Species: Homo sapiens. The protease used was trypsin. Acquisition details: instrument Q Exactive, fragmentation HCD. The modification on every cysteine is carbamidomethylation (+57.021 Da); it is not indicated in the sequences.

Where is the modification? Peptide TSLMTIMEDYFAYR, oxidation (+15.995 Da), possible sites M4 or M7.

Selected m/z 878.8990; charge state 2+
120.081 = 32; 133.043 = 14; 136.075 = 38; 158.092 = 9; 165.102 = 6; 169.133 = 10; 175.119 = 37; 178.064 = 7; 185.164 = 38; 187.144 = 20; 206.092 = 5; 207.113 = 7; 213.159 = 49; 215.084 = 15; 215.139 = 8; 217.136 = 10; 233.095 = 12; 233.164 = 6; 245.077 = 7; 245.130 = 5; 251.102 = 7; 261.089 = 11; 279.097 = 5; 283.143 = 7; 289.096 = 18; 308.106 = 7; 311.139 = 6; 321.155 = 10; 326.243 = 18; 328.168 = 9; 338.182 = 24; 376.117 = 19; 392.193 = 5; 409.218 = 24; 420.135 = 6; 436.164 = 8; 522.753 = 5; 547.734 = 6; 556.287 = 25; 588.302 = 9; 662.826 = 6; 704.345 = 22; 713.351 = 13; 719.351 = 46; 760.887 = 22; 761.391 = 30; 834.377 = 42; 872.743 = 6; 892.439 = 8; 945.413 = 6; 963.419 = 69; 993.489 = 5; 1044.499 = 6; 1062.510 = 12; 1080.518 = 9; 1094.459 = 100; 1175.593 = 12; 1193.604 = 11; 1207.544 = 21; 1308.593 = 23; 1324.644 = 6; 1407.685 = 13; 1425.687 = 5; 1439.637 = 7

Modified at M4: TSLM[Oxidation]TIMEDYFAYR. y8+ at 1094.459, y9+ at 1207.544 and y10+ at 1308.593: consistent with M4, not with M7.

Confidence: 99%
What each peak is: 175.12: y1+, 338.18: y2+, 409.22: y3+, 556.29: y4+, 719.35: y5+, 834.38: y6+, 963.42: y7+, 1094.46: y8+, 547.73: y8++, 1207.54: y9+, 1308.59: y10+, 158.09: y1-NH3+, 321.16: y2-NH3+, 392.19: y3-NH3+, 945.41: y7-H2O+, 187.14: int(TI-CO), 215.14: int(TI), 217.14: int(IM-CO), 233.10: int(ME-CO), 245.08: int(ED), 245.13: int(IM), 251.10: int(DY-CO), 261.09: int(ME), 279.10: int(DY), 283.14: int(YF-CO), 311.14: int(YF), 376.12: int(MED), 120.08: imm(F), 136.08: imm(Y)